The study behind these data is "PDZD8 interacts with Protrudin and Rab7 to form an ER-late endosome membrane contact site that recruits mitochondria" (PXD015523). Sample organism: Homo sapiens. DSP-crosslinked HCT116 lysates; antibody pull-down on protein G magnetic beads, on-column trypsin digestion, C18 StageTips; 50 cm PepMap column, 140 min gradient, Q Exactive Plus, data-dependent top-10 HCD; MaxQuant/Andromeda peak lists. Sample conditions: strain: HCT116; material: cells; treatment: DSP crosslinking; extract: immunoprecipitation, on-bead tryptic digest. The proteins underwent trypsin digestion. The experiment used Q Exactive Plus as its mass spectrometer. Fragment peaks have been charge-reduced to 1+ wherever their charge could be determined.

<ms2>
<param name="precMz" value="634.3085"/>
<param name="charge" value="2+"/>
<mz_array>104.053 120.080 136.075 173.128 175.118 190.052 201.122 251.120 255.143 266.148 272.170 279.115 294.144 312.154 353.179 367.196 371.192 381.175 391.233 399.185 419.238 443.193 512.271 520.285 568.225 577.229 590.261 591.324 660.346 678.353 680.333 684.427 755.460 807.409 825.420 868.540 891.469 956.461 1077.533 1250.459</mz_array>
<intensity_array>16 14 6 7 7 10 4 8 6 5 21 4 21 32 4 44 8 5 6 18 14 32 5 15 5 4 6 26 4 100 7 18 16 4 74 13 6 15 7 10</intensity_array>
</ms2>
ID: [Gln->pyro-Glu]-QTVMFSATFPR
Reliability: 99%
Formula: C58H86N14O16S
Calculated mass: 1266.6067 Da
Precursor mass error: -3.3 ppm
Explained intensity: 68%
Bond coverage: 8 of 10
Observed mass: 1266.602 Da
Order taken from the database: Q1-V3
Fragment matches: immonium M = 104.053 | immonium F = 120.080 | int. TV-CO = 173.128 | y1 = 175.118 | int. TV = 201.122 | int. MF-CO = 251.120 | y2-NH3 = 255.143 | y2 = 272.170 | int. MF = 279.115 | b3-H2O = 294.144 | b3 = 312.154 | y3 = 419.238 | b4 = 443.193 | y4 = 520.285 | b5 = 590.261 | y5 = 591.324 | y6-H2O = 660.346 | y6 = 678.353 | y7-H2O = 807.409 | y7 = 825.420 | y8 = 956.461